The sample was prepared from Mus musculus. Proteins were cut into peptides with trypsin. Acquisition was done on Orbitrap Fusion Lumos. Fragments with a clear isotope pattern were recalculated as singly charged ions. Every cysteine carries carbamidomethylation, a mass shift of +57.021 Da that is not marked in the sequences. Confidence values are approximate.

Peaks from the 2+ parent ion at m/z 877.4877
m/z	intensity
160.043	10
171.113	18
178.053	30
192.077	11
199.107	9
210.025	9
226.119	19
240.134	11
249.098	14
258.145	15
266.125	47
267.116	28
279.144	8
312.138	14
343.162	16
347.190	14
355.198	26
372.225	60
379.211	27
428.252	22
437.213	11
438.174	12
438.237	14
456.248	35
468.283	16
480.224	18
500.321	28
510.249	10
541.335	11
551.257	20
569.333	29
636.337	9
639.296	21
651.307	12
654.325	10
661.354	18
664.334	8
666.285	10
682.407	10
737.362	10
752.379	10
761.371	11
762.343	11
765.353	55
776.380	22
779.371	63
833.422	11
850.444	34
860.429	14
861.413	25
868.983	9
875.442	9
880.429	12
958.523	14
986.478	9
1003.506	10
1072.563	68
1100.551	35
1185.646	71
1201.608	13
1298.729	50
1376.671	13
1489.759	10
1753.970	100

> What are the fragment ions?
171.113 (a2), 199.107 (b2), 258.145 (a3), 343.162 (b4), 355.198 (y3-NH3), 372.225 (y3), 428.252 (a5), 438.237 (b5-H2O), 456.248 (b5), 468.283 (internal-LEKP), 500.321 (y4), 541.335 (a6), 569.333 (b6), 682.407 (b7), 868.983 (precursor-NH3++), 958.523 (y8), 1072.563 (y9), 1185.646 (y10), 1298.729 (y11), 1753.970 (precursor)

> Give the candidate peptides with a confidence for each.
TPSGLLINSELEKPQK
Confidence: high, 99%
Next best: -

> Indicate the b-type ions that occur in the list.
b2, b4, b5, b6 and b7.

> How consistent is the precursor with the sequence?
Since the calculated m/z is 877.4884, the error works out to -0.8 ppm.